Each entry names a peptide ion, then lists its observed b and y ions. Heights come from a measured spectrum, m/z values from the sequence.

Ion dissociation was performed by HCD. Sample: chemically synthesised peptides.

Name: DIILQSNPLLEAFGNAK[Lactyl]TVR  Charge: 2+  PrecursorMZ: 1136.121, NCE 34
175.119 26 y1
229.118 99 b2
274.187 7 y2
342.202 100 b3
375.235 13 y3
455.286 23 b4
575.351 13 y4
583.345 7 b5
646.388 11 y5
760.431 7 y6
817.453 37 y7
964.521 26 y8
965.523 32 y17(2+)
1035.558 36 y9
1164.601 39 y10
1277.685 23 y11
1487.822 58 y13
1601.865 17 y14
1688.897 14 y15

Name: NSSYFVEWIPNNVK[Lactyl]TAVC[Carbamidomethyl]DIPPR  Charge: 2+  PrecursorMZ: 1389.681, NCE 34
175.119 33 y1
202.082 19 b2
272.172 8 y2
289.114 5 b3
369.224 83 y3
452.178 7 b4
482.309 100 y4
597.336 6 y5
599.246 12 b5
698.314 7 b6
826.925 4 y14(2+)
827.357 10 b7
1013.436 11 b8
1126.520 9 b9

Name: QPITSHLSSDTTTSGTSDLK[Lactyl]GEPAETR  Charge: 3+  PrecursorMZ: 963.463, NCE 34
175.119 100 y1
226.119 34 b2
339.203 47 b3
664.341 79 b6
1072.563 48 y9
1167.564 58 b11

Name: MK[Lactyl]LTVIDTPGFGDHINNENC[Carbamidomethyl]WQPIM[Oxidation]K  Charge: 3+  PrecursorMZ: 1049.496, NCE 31
147.113 3 y1
294.148 12 y2
332.164 100 b2
407.232 1 y3
445.248 42 b3
489.730 1 y7(2+)
504.285 50 y4
536.291 1 b9(2+)
546.296 16 b4
632.344 5 y5
645.364 11 b5
758.448 4 b6
849.432 1 b15(2+)
936.412 1 y15(2+)
974.523 5 b8
978.454 1 y7
1027.996 1 b18(2+)
1086.983 1 y18(2+)
1165.033 1 b20(2+)
1221.539 2 y9
1322.102 1 b22(2+)
1449.625 1 y11

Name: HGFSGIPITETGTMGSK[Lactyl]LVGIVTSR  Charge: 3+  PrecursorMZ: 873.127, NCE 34
175.119 20 y1
195.088 15 b2
262.151 11 y2
300.150 4 b6(2+)
342.156 5 b3
348.677 6 b7(2+)
363.199 24 y3
405.219 2 b8(2+)
455.743 4 b9(2+)
462.267 46 y4
486.210 10 b5
575.351 11 y5
599.294 100 b6
599.299 100 b12(2+)
632.373 90 y6
649.822 4 b13(2+)
731.441 51 y7
809.430 22 b8
844.525 43 y8
910.478 9 b9
1039.521 12 b10
1044.641 16 y9
1131.673 15 y10
1140.568 7 b11
1188.695 62 y11
1197.590 5 b12
1298.638 8 b13
1319.735 16 y12
1420.783 4 y13
1429.678 7 b14
1477.804 9 y14
1486.699 5 b15
1573.732 12 b16
1578.852 5 y15

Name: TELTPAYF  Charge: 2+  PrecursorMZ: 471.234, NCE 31
166.086 100 y1
231.098 32 b2
329.150 28 y2
344.182 18 b3
400.187 6 y3
445.229 22 b4
497.239 4 y4
542.282 4 b5
598.287 1 y5
613.319 11 b6
776.383 37 b7

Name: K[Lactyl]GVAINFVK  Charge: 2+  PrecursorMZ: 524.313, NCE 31
147.113 83 y1
246.181 28 y2
258.145 82 b2
328.192 5 b6(2+)
346.211 1 y6(2+)
357.213 100 b3
393.250 19 y3
401.727 2 b7(2+)
428.250 18 b4
507.293 29 y4
541.334 9 b5
620.377 26 y5
655.377 16 b6
691.414 97 y6
790.482 47 y7
802.446 4 b7
847.504 90 y8
901.514 3 b8

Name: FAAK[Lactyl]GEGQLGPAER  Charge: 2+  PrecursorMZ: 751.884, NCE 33
175.119 34 y1
219.113 25 b2
290.150 7 b3
304.162 16 y2
375.199 7 y3
472.251 17 y4
490.266 4 b4
529.273 38 y5
607.312 6 y11(2+)
642.357 18 y6
770.416 7 y7
827.437 38 y8
861.410 3 b8
956.480 17 y9
1013.501 100 y10
1213.617 18 y11
1284.654 19 y12

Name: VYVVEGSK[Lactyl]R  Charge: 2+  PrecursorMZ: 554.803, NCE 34
175.119 18 y1
263.139 85 b2
362.207 20 b3
375.235 2 y2
461.276 1 b4
462.267 4 y3
519.289 55 y4
590.318 1 b5
648.331 73 y5
747.400 100 y6
846.468 100 y7
1009.531 14 y8

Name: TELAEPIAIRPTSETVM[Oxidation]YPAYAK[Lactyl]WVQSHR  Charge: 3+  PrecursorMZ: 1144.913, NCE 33
175.119 24 y1
231.098 89 b2
312.178 6 y2
344.182 46 b3
399.210 15 y3
415.219 17 b4
527.268 21 y4
544.261 7 b5
623.820 6 y9(2+)
626.337 24 y5
707.865 11 y11(2+)
754.398 3 b7
789.397 4 y12(2+)
812.416 31 y6
1012.532 26 y7
1083.569 33 y8
1094.620 8 b10
1246.633 22 y9
1317.670 15 y10
1396.713 4 y23(2+)
1404.202 4 b24(2+)
1414.723 100 y11
1445.240 20 y24(2+)
1508.796 4 b14
1509.761 6 y25(2+)
1545.279 4 y26(2+)
1577.786 20 y12
1708.912 4 b16

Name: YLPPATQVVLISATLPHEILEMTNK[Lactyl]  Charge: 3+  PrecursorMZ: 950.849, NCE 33
110.071 3 y1(2+)
277.155 25 b2
283.136 6 y4(2+)
374.207 4 b3
434.225 6 y3
460.742 13 y7(2+)
471.260 12 b4
593.792 12 y9(2+)
642.319 36 y10(2+)
694.308 10 y5
807.392 15 y6
920.476 35 y7
991.037 7 y17(2+)
1040.572 9 y18(2+)
1049.518 28 y8
1186.577 16 y9
1190.643 10 y21(2+)
1283.630 100 y10
1287.696 17 y23(2+)
1497.762 10 y12
1655.831 15 y14
1881.999 9 y16

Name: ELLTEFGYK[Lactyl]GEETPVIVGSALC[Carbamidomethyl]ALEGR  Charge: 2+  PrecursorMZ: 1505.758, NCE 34
175.119 100 y1
232.140 93 y2
243.134 81 b2
545.304 60 y5

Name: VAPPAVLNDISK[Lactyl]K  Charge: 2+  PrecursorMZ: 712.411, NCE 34
147.113 100 y1
171.113 33 b2
268.166 35 b3
347.229 35 y2
365.218 38 b4
434.261 34 y3
547.345 30 y4
627.359 31 y11(2+)
776.415 24 y6
889.499 31 y7
990.562 43 b10